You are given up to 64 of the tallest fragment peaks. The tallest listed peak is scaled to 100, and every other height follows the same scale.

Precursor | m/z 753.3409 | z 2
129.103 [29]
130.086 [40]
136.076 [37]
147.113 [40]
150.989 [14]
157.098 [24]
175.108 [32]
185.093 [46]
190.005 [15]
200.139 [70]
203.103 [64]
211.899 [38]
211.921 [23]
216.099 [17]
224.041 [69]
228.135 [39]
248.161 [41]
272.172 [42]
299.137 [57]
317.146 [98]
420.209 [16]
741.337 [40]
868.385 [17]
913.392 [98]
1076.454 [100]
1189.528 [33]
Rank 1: TTNLYGDGTYGDTK
How sure: high
Runners-up: none close
Formula: C64H96N16O26; Calculated monoisotopic mass: 1504.6682 Da; Mass error: -0.6 ppm; Matched intensity: 79%; Backbone bonds with an ion: 8 of 13; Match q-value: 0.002; Taxon: Bacillus subtilis; Observed mass: 1504.667 Da; Specificity: one end was not made by the enzyme; Residues whose order the peaks leave open: G6-D7, G8-Y10, G11-D12
Matched peaks: {"129.103": "y1-H2O", "130.086": "y1-NH3", "136.076": "immonium Y", "147.113": "y1", "175.108": "a2", "185.093": "b2-H2O", "200.139": "internal-NL-CO", "203.103": "b2", "216.099": "internal-TN", "228.135": "internal-NL", "248.161": "y2", "299.137": "b3-H2O", "317.146": "b3", "420.209": "y4", "741.337": "y7", "913.392": "y9", "1076.454": "y10", "1189.528": "y11"}

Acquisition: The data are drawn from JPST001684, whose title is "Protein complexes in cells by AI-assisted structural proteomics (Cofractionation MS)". The sample is from Bacillus subtilis subsp. subtilis str. 168. Recorded for this sample: strain: 168. The protein sample was treated with trypsin for digestion. The instrument used was Q Exactive.